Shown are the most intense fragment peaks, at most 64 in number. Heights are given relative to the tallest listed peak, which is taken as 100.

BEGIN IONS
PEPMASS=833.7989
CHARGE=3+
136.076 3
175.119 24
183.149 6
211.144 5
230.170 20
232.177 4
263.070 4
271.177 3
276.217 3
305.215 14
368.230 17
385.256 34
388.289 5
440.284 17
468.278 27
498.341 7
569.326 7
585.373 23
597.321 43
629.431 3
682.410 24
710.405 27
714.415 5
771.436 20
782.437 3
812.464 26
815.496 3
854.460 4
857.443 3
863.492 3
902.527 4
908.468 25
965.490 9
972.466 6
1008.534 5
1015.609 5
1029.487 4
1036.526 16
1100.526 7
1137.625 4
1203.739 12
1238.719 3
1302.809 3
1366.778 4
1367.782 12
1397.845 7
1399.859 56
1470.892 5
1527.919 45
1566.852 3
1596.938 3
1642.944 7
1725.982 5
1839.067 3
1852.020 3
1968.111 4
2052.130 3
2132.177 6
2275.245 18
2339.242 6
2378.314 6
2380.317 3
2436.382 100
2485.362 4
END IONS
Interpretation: (tmtpro)-YEIM(ox)DGAPVK(tmtpro)GESIPIR, probability 99%
PTMs: a TMTpro tag on the N-terminus, oxidation on M4 and a TMTpro tag on K10 | Chemical formula: C99[13C]14H185N23[15N]4O33S | Calculated mass: 2498.3700 Da | Mass error: +2.0 ppm | Share of listed intensity explained: 70% | Backbone bonds with an ion: 15 of 16 | Precursor neutral mass: 2498.375 Da
Peaks accounted for: {"175.12": "y1", "385.26": "y3", "498.34": "y4", "585.37": "y5", "714.42": "y6", "771.44": "y7", "1203.74": "y8", "1302.81": "y9", "1399.86": "y10", "1470.89": "y11", "1527.92": "y12", "1642.94": "y13", "468.28": "b1", "597.32": "b2", "710.41": "b3", "857.44": "b4", "972.47": "b5", "1029.49": "b6", "1100.53": "b7", "271.18": "y2-NH3", "368.23": "y3-NH3", "1725.98": "y14-CH4SO", "1839.07": "y15-CH4SO", "1968.11": "y16-CH4SO", "908.47": "b5-CH4SO", "965.49": "b6-CH4SO", "1036.53": "b7-CH4SO", "440.28": "a1", "569.33": "a2", "682.41": "a3", "812.46": "prec-CH4SO(3+)", "183.15": "int. IP-CO", "211.14": "int. IP", "263.07": "int. M(ox)D", "629.43": "int. PVK(tmtpro)", "815.50": "int. PVK(tmtpro)GE", "902.53": "int. PVK(tmtpro)GES", "136.08": "Imm-Y", "305.22": "tag ion"}

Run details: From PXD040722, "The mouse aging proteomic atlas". Sample species: Mus musculus. Experimental condition: strain: C57BL/6J; genotype: wild type; mixed in run: ages 6, 15, 24 and 30 months. Enzymatic digestion was performed using trypsin. The data come from Orbitrap Fusion Lumos.